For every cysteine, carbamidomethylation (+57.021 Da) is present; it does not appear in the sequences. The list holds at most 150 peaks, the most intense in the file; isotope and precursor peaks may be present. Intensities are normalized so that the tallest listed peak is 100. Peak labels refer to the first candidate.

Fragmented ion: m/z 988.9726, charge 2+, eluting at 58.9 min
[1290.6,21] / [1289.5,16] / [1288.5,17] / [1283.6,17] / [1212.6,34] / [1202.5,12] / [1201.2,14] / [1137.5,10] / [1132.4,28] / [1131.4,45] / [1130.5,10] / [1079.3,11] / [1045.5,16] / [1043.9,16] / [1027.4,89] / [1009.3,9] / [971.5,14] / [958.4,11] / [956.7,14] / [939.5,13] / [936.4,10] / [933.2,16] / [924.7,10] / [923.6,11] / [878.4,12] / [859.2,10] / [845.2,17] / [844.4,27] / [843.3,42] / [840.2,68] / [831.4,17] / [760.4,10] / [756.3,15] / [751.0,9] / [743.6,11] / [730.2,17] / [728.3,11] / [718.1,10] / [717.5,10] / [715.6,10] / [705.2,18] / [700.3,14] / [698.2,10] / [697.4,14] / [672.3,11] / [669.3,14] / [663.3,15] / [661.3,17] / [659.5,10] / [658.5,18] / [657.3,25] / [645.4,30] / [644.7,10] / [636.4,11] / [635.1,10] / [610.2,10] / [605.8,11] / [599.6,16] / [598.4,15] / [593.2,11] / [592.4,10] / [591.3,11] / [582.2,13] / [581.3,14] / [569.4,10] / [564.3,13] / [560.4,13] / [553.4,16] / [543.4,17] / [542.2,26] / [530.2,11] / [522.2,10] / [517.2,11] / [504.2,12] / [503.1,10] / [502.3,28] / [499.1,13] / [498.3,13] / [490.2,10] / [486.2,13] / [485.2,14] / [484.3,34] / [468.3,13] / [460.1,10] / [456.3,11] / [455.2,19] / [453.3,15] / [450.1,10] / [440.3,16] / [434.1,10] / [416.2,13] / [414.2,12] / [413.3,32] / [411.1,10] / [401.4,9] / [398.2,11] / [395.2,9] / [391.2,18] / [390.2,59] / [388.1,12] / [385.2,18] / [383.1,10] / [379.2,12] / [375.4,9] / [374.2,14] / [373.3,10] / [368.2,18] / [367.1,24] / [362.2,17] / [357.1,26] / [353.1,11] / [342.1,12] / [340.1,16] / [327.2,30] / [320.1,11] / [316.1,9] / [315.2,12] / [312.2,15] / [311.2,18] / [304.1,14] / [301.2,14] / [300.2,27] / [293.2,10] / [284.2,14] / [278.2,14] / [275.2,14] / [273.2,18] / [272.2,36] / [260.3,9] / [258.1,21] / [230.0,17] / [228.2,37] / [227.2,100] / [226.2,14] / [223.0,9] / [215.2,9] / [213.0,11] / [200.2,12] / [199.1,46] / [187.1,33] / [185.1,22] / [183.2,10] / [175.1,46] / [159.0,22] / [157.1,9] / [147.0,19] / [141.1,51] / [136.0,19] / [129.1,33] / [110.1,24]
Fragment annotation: 175.1: y1; 312.2: y2; 413.3: y3; 542.2: y4; 657.3: y5; 756.3: y6; 843.3: y7; 1130.5: y10; 1288.5: y12; 300.2: b2; 157.1: y1-H2O; 395.2: y3-H2O; 379.2: b3-H2O; 272.2: a2; 498.3: a4; 661.3: a5; 110.1: Imm-H; 136.0: Imm-Y; 159.0: Imm-W; 414.2: y3 isotope; 844.4: y7 isotope; 1289.5: y12 isotope
Suggested sequence: IWPEYSASSLSVDETHR (good)
PTMs: none
Formula: C87H129N23O30
Theoretical neutral mass: 1975.9276 Da
Precursor error: +1.6 ppm
Intensity explained: 18%
Residues the ladder does not order: I1-W2, P3-Y5, S6-A7, S8-L10

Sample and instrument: The sample was sourced from Salmonella phage SPN3US. The sample: material: cells; medium: M9CA medium with glucose. For digestion, trypsin was used. Measurements were performed with Orbitrap Fusion Lumos as the instrument. Fragment m/z values are accurate only to about 0.5.